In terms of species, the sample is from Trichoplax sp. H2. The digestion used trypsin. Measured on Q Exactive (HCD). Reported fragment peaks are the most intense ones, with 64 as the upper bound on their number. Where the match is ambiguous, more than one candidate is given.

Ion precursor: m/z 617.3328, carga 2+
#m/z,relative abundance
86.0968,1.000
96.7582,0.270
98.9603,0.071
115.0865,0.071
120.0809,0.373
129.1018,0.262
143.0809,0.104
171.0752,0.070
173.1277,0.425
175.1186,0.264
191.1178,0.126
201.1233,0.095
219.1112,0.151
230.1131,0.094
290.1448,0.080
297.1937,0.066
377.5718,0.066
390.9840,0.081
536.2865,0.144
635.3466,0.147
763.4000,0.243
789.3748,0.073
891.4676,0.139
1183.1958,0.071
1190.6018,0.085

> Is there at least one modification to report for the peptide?
No modifications to list.

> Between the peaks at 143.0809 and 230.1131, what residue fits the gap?
They sit 87.0322 apart, and that matches serine (S) (residue mass 87.0320).

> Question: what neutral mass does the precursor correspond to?
First m/z − 1.00728, then × 2: 1232.651 Da.

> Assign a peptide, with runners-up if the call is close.
AASLQQVFVDR
Conf.: 99%
Other contenders: none close

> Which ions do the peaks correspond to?
86.0968,immonium L/I
173.1277,internal SL-CO
120.0809,immonium F
175.1186,y1+
763.4000,y6+
635.3466,y5+
536.2865,y4+
891.4676,y7+
143.0809,b2+
201.1233,internal SL
230.1131,b3+
290.1448,y2+
115.0865,a2+

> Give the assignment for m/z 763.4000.
The ion at m/z 763.4000 is y6+, corresponding to the last 6 residues (QVFVDR), charge 1+.

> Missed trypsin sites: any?
Missed cleavages: none.